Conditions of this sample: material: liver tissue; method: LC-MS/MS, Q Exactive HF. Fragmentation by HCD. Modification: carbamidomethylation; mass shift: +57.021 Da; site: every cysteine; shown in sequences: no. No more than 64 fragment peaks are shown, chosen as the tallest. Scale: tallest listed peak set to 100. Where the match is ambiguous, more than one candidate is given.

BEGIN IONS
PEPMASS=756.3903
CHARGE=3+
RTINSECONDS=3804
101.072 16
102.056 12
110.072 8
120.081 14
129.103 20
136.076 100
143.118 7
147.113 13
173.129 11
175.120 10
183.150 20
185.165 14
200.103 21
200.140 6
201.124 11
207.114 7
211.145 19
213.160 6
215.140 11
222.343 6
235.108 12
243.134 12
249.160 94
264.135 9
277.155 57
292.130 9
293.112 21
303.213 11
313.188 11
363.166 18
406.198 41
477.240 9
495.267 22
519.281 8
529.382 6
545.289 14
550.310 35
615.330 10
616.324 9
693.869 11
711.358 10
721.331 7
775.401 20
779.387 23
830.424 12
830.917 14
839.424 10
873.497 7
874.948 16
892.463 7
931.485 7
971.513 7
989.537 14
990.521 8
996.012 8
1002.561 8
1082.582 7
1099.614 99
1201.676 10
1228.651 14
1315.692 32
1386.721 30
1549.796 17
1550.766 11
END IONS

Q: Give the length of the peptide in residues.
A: It contains 19 residues.

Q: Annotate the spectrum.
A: 147.113 [y(1)], 303.213 [y(2)], 529.382 [y(4)], 1002.561 [y(8)], 1099.614 [y(9)], 550.310 [y(9)++], 1228.651 [y(10)], 1315.692 [y(11)], 1386.721 [y(12)], 693.869 [y(12)++], 1549.796 [y(13)], 775.401 [y(13)++], 839.424 [y(14)++], 874.948 [y(15)++], 931.485 [y(16)++], 996.012 [y(17)++], 277.155 [b(2)], 406.198 [b(3)], 519.281 [b(4)], 129.103 [y(1)-H2O], 200.140 [y(3)-NH3++], 1082.582 [y(9)-NH3], 830.424 [y(14)-H2O++], 830.917 [y(14)-NH3++], 249.160 [a(2)], 200.103 [AQ internal], 207.114 [YA-CO internal], 215.140 [EL-CO internal], 235.108 [YA internal], 243.134 [EL internal], 264.135 [QY-CO internal], 292.130 [QY internal], 293.112 [YE internal], 313.188 [LAQ internal], 363.166 [AQY internal], 101.072 [Q immonium], 102.056 [E immonium], 136.076 [Y immonium]

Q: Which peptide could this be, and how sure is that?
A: LYELAQYASEPSEQELLRK (99%)

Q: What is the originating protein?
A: NADPH--cytochrome P450 reductase (POR, P16435), residues 386 to 404.

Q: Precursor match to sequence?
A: The m/z calculates to 756.3900, so the error is +0.4 ppm.

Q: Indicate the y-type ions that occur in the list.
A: y1, y2, y4, y8, y9, y10, y11, y12, y13, y14, y15, y16 and y17.

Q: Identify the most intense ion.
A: The peak at m/z 136.076 is Y immonium: the immonium ion of tyrosine.